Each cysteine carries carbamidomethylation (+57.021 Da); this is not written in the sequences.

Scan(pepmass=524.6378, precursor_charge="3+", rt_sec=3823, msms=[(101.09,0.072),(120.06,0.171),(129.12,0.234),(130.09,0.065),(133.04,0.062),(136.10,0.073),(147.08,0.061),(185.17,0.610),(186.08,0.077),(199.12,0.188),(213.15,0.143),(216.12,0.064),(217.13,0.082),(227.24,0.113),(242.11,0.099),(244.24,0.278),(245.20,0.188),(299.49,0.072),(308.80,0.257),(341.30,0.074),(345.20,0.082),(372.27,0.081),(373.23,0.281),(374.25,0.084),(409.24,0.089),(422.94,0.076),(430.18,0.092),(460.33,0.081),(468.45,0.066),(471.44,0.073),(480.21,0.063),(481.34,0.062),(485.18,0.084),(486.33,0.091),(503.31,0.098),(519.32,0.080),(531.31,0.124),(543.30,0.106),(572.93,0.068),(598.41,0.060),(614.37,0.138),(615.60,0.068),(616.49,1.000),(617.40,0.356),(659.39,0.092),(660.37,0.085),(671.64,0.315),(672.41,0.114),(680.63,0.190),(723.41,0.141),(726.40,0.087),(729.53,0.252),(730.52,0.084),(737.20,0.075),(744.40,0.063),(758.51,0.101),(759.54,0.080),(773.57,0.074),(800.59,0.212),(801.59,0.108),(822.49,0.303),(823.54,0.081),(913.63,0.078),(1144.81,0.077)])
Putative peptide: VLQSACLALPFKPK
Reliability: 0.99
Modified residues: only the fixed ones
Chemical formula: C73H122N18O18S
Error: +0.7 ppm
Share of listed intensity explained: 57%
Bond coverage: 12 of 13
From protein: NUP210 Ig-like domain-containing protein (TGME49_297745, S8GJZ6)
Observed mass: 1570.892 Da
Residues the ladder does not order: A5-C6
Assigned peaks:
147.08  y(1)
244.24  y(2)
372.27  y(3)
519.32  y(4)
616.49  y(5)
308.80  y(5)²⁺
729.53  y(6)
800.59  y(7)
913.63  y(8)
1144.81  y(10)
572.93  y(10)²⁺
680.63  y(12)²⁺
737.20  y(13)²⁺
213.15  b(2)
341.30  b(3)
659.39  b(6)
129.12  y(1)-H2O
227.24  y(2)-NH3
598.41  y(5)-H2O
671.64  y(12)-H2O²⁺
185.17  a(2)
471.44  a(5)
120.06  F immonium
617.40  y(5) 13C
730.52  y(6) 13C
801.59  y(7) 13C

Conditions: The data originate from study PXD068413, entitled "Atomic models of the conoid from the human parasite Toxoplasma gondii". The sample material stems from Toxoplasma gondii. The enzyme used for digestion was trypsin. The instrument was Orbitrap Eclipse. MS2 resolution: low (0.5 m/z tolerance).